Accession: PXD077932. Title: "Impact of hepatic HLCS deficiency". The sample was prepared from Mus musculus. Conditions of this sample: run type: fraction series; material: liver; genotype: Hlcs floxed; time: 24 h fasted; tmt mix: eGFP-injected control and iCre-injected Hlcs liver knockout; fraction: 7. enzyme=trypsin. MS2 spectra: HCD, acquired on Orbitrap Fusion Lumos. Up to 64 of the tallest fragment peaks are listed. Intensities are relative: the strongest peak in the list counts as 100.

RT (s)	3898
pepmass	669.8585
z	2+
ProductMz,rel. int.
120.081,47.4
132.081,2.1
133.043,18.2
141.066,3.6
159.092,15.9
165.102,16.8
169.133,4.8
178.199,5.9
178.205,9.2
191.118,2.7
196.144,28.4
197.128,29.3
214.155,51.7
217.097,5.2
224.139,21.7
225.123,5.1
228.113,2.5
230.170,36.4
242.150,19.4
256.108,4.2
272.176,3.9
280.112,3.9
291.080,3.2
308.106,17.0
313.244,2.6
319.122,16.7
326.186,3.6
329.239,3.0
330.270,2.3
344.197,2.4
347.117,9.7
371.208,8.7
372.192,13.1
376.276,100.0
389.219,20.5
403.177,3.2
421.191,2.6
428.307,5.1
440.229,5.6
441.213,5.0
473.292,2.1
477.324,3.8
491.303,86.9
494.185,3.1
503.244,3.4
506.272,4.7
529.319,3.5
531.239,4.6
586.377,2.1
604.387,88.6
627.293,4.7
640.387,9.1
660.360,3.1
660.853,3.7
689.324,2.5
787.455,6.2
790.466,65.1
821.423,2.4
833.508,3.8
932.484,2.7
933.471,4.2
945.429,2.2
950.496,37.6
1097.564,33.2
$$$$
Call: QLFC(+57.02)WIDK(+229.16)
Assignment confidence: 50%
Close rivals: QLFC(+57.02)WLDK(+229.16), 50%
Leucine and isoleucine cannot be told apart here.
Peak assignments under the best match:
376.276,y1
604.387,y3
491.303,y2
790.466,y4
214.155,a2
120.081,immonium F
950.496,y5
230.170,tag ion
1097.564,y6
224.139,b2-H2O
389.219,b3
242.150,b2
133.043,immonium C(cam)
308.106,internal FC(+57.02)
319.122,internal C(+57.02)W-CO
159.092,immonium W
372.192,b3-NH3
347.117,internal C(+57.02)W
371.208,b3-H2O
225.123,b2-NH3
531.239,b4-H2O
933.471,y5-NH3
280.112,internal FC(+57.02)-CO
660.853,parent-H2O++
494.185,internal FC(+57.02)W
932.484,y5-H2O
421.191,internal LFC(+57.02)
945.429,b7-H2O
473.292,y2-H2O
586.377,y3-H2O